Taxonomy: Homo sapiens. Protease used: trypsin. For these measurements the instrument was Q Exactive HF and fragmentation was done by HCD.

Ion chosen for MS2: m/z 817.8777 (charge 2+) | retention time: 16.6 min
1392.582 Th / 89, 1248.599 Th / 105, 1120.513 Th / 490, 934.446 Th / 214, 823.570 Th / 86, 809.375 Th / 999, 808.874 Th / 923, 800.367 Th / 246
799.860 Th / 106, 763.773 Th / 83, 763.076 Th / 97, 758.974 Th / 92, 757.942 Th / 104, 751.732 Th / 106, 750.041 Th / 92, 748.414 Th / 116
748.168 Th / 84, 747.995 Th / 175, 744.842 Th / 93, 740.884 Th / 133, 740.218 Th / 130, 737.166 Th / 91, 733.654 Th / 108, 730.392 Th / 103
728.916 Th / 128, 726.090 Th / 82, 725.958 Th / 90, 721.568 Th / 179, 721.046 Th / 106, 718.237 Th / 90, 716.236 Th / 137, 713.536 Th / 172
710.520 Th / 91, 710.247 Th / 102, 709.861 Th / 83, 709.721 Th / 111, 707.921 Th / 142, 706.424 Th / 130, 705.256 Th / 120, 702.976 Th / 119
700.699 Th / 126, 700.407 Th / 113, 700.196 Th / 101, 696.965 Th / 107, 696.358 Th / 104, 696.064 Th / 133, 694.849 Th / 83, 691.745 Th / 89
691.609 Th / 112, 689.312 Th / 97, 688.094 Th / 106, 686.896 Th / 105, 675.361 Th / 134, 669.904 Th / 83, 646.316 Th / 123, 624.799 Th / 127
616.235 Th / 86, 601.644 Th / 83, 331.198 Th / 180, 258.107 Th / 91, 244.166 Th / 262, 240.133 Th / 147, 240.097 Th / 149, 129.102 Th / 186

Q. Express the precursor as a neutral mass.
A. Applying (m/z − 1.00728) × 2 yields 1633.741 Da.

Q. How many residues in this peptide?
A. Residue count: 15.

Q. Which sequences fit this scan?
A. EQEKGEGSDSKESPK - 99%

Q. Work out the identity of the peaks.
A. 244.166 [y2]; 331.198 [y3]; 675.361 [y6]; 934.446 [y9]; 1120.513 [y11]; 1248.599 [y12]; 624.799 [y12++]; 258.107 [b2]; 129.102 [y1-H2O]; 744.842 [y14-NH3++]; 240.097 [b2-H2O]; 808.874 [precursor-H2O++]; 809.375 [precursor-NH3++]

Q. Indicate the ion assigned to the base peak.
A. Ion: precursor-NH3++. m/z: 809.375. Corresponds to the whole peptide after loss of ammonia.

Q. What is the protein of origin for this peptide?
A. La-related protein 1 (LARP1, Q6PKG0), residues 208 to 222.

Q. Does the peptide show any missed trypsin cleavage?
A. 2 left uncut: after K4 and K11.